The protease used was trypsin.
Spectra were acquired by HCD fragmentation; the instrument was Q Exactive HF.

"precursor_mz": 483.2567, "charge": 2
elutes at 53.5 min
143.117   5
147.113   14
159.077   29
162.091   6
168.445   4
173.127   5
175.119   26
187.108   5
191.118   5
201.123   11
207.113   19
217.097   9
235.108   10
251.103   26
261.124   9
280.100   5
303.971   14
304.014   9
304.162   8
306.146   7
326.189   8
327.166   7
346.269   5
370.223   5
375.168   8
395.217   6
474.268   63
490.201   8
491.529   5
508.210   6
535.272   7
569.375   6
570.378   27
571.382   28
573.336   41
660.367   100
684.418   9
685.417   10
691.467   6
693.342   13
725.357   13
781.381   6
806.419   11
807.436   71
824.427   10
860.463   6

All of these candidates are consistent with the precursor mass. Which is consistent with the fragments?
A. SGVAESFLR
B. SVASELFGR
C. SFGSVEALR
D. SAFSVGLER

Answer: D
How many b and y ions does each candidate match? 1 for A, 2 for B, 2 for C and 8 for D.

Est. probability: 0.99
Matched peaks: {"y1": 175.119, "y2": 304.162, "y4": 474.268, "y5": 573.336, "y6": 660.367, "y7": 807.436, "b2": 159.077, "b3": 306.146, "y7-H2O++": 395.217, "y8-H2O": 860.463, "b4-H2O": 375.168, "int(SV)": 187.108, "int(FS-CO)": 207.113, "int(FS-H2O)": 217.097, "int(FS)": 235.108}